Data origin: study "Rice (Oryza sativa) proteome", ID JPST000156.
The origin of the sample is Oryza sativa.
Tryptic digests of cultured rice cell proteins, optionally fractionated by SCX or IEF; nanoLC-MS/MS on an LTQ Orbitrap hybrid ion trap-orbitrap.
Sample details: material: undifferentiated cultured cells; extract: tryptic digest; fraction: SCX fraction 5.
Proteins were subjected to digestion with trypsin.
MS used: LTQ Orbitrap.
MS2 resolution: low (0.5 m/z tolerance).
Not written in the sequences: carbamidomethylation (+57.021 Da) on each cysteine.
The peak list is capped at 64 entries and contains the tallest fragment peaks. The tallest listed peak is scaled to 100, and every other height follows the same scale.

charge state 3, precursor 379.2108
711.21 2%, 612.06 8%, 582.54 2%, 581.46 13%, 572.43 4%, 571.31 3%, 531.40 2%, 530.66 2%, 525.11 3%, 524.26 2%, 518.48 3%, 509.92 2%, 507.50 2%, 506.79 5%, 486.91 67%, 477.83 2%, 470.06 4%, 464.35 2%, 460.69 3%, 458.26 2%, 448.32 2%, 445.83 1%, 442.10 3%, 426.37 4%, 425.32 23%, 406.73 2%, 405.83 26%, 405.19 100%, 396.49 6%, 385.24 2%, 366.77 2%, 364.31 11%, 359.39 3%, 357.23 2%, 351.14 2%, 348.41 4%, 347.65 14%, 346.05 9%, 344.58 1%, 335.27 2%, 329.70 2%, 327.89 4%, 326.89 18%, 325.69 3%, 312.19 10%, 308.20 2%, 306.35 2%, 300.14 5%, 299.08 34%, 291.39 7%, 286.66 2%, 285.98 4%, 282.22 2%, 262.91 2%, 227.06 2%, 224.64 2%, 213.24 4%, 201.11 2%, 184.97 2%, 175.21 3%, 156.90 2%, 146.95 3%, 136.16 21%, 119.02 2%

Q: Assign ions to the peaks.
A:
* 136.16 = imm(Y)
* 175.21 = y1
* 291.39 = y5^2+
* 299.08 = a2
* 312.19 = y2
* 347.65 = y6^2+ or b6-H2O^2+
* 405.19 = y7^2+
* 425.32 = y3
* 426.37 = y3 M+1
* 442.10 = b3
* 486.91 = y8^2+
* 581.46 = y5
* 582.54 = y5 M+1

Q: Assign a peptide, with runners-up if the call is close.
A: YYDLGVLHR (confidence 99%)

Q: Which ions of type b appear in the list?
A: b3.

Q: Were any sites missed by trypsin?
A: No missed sites.